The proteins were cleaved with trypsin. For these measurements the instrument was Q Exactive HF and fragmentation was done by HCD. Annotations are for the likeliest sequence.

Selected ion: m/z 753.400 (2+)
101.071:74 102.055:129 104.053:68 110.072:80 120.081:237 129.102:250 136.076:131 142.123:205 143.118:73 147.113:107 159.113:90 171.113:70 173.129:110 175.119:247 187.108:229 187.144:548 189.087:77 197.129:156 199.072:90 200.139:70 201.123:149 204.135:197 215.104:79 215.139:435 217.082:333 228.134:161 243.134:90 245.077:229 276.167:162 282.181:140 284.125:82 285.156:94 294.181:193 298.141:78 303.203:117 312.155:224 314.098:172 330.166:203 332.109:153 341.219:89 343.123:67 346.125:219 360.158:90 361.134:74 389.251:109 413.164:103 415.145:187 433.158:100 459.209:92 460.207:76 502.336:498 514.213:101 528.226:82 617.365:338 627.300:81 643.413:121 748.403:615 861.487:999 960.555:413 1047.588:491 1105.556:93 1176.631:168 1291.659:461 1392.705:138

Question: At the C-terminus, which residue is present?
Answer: R, that is, arginine.

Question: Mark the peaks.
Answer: [(175.119, "y1 +R"), (276.167, "y2 +T"), (389.251, "y3 +L"), (502.336, "y4 +L"), (617.365, "y5 +D"), (748.403, "y6 +M"), (861.487, "y7 +L"), (960.555, "y8 +V"), (1047.588, "y9 +S"), (1176.631, "y10 +E"), (1291.659, "y11 +D"), (1392.705, "y12 +T"), (215.139, "b2 +IT"), (330.166, "b3 +D"), (459.209, "b4 +E"), (197.129, "b2-H2O"), (312.155, "b3-H2O"), (528.226, "b5-H2O"), (627.300, "b6-H2O"), (187.144, "a2"), (159.113, "internal-SV-CO"), (187.108, "internal-SV"), (189.087, "internal-TD-CO"), (199.072, "internal-TD-H2O"), (217.082, "internal-TD"), (245.077, "internal-DE"), (314.098, "internal-DES-H2O"), (332.109, "internal-DES"), (346.125, "internal-TDE"), (360.158, "internal-LMD"), (433.158, "internal-TDES"), (102.055, "Imm-E"), (104.053, "Imm-M")]

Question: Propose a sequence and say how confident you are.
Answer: ITDESVLMDLLTR (0.99)